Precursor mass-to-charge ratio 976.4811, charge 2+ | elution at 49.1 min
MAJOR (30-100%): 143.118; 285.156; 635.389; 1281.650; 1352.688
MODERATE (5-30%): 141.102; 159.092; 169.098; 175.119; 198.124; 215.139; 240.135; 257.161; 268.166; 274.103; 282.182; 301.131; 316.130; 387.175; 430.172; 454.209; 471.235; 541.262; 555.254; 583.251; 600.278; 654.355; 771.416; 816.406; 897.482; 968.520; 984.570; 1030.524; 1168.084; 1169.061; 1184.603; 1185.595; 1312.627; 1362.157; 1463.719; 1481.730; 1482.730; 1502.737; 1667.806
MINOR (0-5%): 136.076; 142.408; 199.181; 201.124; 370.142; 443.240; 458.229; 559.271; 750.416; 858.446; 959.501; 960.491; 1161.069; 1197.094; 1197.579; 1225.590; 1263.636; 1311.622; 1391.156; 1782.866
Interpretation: (cam)-LNWEAPSEAFDSFLLR
Est. probability: 0.65
Neutral mass: 1950.948 Da
Marked peaks: AP-CO internal 141.102, a1 143.118, immonium W 159.092, AP internal 169.098, y1 175.119, a2 257.161, b2 285.156, NW internal 301.131, WE internal 316.130, NWE internal 430.172, a3 443.240, b3-NH3 454.209, b3 471.235, b4-NH3 583.251, b4 600.278, y5 635.389, y6 750.416, y7 897.482, y8 968.520, y10 1184.603, y11-H2O 1263.636, y11 1281.650, y12 1352.688, y13-H2O 1463.719, y13 1481.730, y13 iso1 1482.730, y14 1667.806

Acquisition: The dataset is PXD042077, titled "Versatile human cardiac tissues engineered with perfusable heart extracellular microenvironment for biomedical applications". The sample is from Sus scrofa domesticus. Experimental condition: material: decellularized heart extracellular matrix hydrogel. Proteolysis: trypsin. Fragmentation by HCD; spectra measured on Q Exactive HF.